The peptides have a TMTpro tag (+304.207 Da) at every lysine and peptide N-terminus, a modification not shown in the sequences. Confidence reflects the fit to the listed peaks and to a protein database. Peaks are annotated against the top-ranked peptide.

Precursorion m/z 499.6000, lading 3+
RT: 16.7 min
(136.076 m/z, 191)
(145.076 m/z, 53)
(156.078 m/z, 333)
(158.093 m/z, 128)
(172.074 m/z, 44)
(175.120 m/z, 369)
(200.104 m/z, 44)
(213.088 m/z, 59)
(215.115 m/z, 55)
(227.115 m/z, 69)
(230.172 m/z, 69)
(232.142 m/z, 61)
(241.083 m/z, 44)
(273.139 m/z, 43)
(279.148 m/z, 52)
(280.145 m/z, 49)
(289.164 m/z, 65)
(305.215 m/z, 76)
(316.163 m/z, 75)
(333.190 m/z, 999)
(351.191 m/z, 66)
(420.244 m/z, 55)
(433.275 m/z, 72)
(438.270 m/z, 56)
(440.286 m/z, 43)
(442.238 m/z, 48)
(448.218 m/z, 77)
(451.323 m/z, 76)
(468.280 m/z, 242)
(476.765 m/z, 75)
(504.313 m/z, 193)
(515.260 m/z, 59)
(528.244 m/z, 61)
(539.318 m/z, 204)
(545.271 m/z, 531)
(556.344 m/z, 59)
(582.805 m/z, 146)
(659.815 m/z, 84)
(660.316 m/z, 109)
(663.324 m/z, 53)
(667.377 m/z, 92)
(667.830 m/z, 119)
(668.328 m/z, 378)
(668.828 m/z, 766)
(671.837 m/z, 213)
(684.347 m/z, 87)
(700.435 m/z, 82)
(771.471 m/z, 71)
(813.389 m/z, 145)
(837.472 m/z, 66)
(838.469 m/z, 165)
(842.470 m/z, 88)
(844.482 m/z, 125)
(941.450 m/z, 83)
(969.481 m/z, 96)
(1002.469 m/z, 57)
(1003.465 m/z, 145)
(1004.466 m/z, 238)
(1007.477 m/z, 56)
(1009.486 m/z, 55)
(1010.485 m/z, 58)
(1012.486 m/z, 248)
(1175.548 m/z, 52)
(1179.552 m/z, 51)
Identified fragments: 175.120 [y1 +R] | 232.142 [y2 +G] | 333.190 [y3 +T] | 448.218 [y4 +D] | 545.271 [y5 +P] | 273.139 [y5++] | 351.191 [y6++ +R] | 515.260 [y9++ +AQE] | 468.280 [b1 +Y] | 539.318 [b2 +A] | 667.377 [b3 +Q] | 476.765 [b5++ +ER] | 582.805 [b7++ +PD] | 158.093 [y1-NH3] | 215.115 [y2-NH3] | 316.163 [y3-NH3] | 528.244 [y5-NH3] | 684.347 [y6-NH3] | 813.389 [y7-NH3] | 941.450 [y8-NH3] | 1012.486 [y9-NH3] | 440.286 [a1] | 200.104 [AQ internal] | 213.088 [PD internal] | 136.076 [imm. Y] | 305.215 [whole tag]
Best candidate: YAQERPDTGR [0.99]
Modifications: only the fixed ones; Theoretical neutral mass: 1495.7704 Da; Error: +5.2 ppm; Intensity explained: 49%; Backbone bonds with an ion: 9 of 9; Neutral mass: 1495.778 Da

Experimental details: Material from Mus musculus was analysed. Recorded for this sample: run type: fraction series; material: hippocampus; fraction: 27. The protease here was trypsin. Fragmentation was carried out by HCD, with Orbitrap Exploris 480 as the instrument.